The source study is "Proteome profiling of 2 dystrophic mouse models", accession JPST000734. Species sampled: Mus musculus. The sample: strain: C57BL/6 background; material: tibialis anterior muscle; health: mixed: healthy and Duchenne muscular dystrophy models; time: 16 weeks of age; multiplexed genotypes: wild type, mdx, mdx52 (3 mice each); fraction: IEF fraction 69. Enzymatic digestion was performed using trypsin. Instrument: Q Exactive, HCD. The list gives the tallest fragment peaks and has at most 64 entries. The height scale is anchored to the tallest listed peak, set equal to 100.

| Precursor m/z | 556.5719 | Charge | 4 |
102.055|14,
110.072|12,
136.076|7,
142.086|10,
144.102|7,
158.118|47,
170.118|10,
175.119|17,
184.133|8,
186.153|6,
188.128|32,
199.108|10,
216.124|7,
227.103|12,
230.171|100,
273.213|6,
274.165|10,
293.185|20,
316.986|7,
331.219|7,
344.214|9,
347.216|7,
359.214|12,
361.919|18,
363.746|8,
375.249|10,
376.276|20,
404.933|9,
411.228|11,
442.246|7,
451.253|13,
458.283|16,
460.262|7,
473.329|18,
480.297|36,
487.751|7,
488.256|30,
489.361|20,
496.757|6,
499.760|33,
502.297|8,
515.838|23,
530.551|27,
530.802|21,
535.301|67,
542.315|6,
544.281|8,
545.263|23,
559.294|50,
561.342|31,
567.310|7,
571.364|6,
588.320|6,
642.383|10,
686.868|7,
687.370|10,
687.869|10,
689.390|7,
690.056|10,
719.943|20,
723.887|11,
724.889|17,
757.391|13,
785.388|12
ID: (tmt)-EEAPEPEEK(tmt)PRPK(tmt) [99%]
Precursor mass error: +3.1 ppm | Explained intensity: 35% | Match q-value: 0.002 | Precursor neutral mass: 2222.258 Da
Annotated peaks:
376.276,y1 +K(tmt)
473.329,y2 +P
363.746,y4++ +PR
361.919,y5+++ +K(tmt)
404.933,y6+++ +E
719.943,y8++ +PE
480.297,y8+++
359.214,b1 +(tmt)-E
488.256,b2 +E
559.294,b3 +A
785.388,b5 +PE
331.219,a1
460.262,a2
757.391,a5
102.055,E immonium
230.171,tag ion